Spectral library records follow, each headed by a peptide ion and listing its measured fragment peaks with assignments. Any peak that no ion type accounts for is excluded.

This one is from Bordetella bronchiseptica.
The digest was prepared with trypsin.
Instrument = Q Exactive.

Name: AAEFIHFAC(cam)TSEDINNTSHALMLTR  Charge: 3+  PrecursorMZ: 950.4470
102.055 | 13 immonium E
104.053 | 9 immonium M
110.072 | 100 immonium H
115.087 | 21 a2
120.081 | 20 immonium F
133.043 | 9 immonium C(cam)
143.081 | 53 b2
175.119 | 43 y1
209.104 | 11 HA internal
251.150 | 11 IH internal
257.139 | 18 HF-CO internal
272.124 | 69 b3
276.166 | 16 y2
277.118 | 10 EF internal
285.134 | 30 HF internal
332.108 | 11 SED internal
389.250 | 21 y3
391.197 | 18 a4
398.218 | 15 FIH internal
419.192 | 40 b4
421.240 | 18 y7++
504.280 | 10 a5
520.292 | 30 y4
532.276 | 11 b5
629.321 | 11 y11++
633.375 | 32 y5
641.341 | 15 a6
669.336 | 33 b6
704.412 | 51 y6
816.403 | 22 b7
841.470 | 33 y7
887.441 | 18 b8
928.503 | 39 y8
1017.476 | 11 y18++
1029.550 | 23 y9
1091.006 | 10 y19++
1143.592 | 21 y10
1159.537 | 16 y20++
1257.637 | 29 y11
1479.621 | 18 b13
Confidence in the match: very high, 99%

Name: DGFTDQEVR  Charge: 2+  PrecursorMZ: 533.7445
101.072 | 5 immonium Q
102.056 | 4 immonium E
112.087 | 3 immonium R-NH3
120.081 | 100 immonium F
145.061 | 4 a2
158.093 | 5 y1-NH3
173.056 | 3 b2
175.119 | 22 y1
177.102 | 5 GF-CO internal
205.098 | 2 GF internal
217.082 | 2 TD internal
274.188 | 10 y2
403.229 | 2 y3
531.289 | 12 y4
646.316 | 8 y5
747.365 | 20 y6
Confidence in the match: very high, 99%

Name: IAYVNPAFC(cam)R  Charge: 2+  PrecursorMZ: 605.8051
112.087 | 5 immonium R-NH3
120.081 | 17 immonium F
136.076 | 100 immonium Y
157.134 | 12 a2
158.092 | 7 y1-NH3
175.119 | 36 y1
185.128 | 20 b2
335.149 | 5 y2
348.190 | 9 b3
650.305 | 34 y5
764.349 | 28 y6
863.422 | 13 y7
1026.478 | 9 y8
1097.512 | 7 y9
Confidence in the match: very high, 99%

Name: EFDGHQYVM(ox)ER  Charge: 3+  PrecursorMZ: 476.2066
101.072 | 11 immonium Q
102.056 | 14 a1
110.072 | 58 immonium H
112.088 | 5 immonium R-NH3
120.081 | 100 immonium F
136.076 | 28 immonium Y
158.093 | 9 y1-NH3
167.093 | 5 GH-CO internal
175.119 | 37 y1
195.089 | 13 GH internal
249.123 | 7 a2
259.108 | 6 b2-H2O
266.124 | 4 HQ internal
304.161 | 6 y2
310.115 | 14 DGH internal
323.146 | 4 GHQ internal
387.199 | 13 y3-CH4SO
451.197 | 9 y3
486.265 | 7 y4-CH4SO
550.269 | 4 y4
649.330 | 9 y5-CH4SO
696.272 | 5 b6-H2O
713.333 | 7 y5
777.392 | 12 y6-CH4SO
841.383 | 6 y6
Confidence in the match: very high, 99%